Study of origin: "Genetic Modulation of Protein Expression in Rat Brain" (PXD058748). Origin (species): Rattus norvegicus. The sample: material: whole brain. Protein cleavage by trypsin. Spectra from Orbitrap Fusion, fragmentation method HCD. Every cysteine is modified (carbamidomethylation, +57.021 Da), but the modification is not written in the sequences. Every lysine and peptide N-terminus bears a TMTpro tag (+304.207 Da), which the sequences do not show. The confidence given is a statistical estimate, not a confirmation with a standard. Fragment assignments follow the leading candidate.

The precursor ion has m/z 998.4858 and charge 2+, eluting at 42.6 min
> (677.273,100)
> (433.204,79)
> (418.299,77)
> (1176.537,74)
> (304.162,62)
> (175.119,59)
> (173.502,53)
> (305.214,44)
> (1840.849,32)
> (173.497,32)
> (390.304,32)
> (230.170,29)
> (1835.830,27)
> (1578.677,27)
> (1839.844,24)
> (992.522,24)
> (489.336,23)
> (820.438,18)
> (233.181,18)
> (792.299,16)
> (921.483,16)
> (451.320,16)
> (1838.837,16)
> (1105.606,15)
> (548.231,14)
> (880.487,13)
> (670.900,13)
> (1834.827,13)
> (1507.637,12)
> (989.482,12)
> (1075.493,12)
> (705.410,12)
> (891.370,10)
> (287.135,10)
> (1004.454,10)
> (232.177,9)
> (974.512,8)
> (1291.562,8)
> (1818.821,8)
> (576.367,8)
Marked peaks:
677.273  y5
433.204  y3
418.299  b1
1176.537  y10
304.162  y2
175.119  y1
305.214  intact tag
390.304  a1
1578.677  y14
992.522  b7
489.336  b2
820.438  b5
792.299  y6
921.483  b6
1105.606  b8
548.231  y4
1507.637  y13
989.482  prec-H2O 2+
1075.493  y9
705.410  b4
891.370  y7
287.135  y2-NH3
1004.454  y8
974.512  b7-H2O
1291.562  y11
576.367  b3
Assignment: LASEDTALVDEDEER [almost certain, 99%]
Elemental formula: C76[13C]7H135N19[15N]2O35 | Theoretical neutral mass: 1994.9605 Da | Cleavages seen: 14 of 14 | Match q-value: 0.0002 | Observed mass: 1994.957 Da | Order not shown by the fragments: none